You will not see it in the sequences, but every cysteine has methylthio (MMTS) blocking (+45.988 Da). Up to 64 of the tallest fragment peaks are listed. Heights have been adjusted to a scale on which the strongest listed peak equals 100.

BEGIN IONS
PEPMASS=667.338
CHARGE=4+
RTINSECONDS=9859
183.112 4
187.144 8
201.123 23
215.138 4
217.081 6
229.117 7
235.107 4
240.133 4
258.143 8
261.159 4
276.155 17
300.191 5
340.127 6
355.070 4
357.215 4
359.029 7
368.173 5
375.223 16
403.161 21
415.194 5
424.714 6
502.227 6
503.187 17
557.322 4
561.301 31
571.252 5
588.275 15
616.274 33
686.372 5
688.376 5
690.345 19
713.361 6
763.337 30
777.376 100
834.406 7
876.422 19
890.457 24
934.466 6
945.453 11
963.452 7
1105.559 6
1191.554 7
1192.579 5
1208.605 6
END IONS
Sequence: YSDHIFLSLDKLESQISEWVEK - secure
Modified residues: none
Formula: C122H184N28O39
Matched intensity: 83%
Bonds covered: 14 of 21
Protein: Methionine--tRNA ligase, cytoplasmic (MES1, P00958)
Protein's organism: Saccharomyces cerevisiae
Measured neutral mass: 2665.323 Da
Stretches of unproven order: Y1-S2, D3-H4, L9-D10, K11-E13, S14-Q15, E21-K22
Assigned peaks:
777.376 y6
616.274 b5
561.301 y4
763.337 b6
890.457 y7
201.123 internal LS
403.161 internal SEW
690.345 y5
876.422 b7
276.155 y2
503.187 b4
375.223 y3
588.275 a5
945.453 b8-H2O
258.143 y2-H2O
963.452 b8
229.117 internal LD
1191.554 b10
1105.559 y9
217.081 internal ES
502.227 internal SEWV
340.127 internal SDH
1208.605 y20++
415.194 internal EWV
357.215 y3-H2O
261.159 internal IF
183.112 internal LS-H2O

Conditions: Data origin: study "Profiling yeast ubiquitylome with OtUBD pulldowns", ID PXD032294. Material from Saccharomyces cerevisiae was analysed. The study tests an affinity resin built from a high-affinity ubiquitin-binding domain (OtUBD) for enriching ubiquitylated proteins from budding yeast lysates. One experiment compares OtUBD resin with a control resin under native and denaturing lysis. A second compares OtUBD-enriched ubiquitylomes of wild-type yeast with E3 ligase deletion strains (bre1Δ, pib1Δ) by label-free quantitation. Sample conditions: material: whole cell lysate, affinity pulldown eluate; medium: YPD; time: mid-exponential phase. Digestion was done with trypsin. Source instrument: Q Exactive.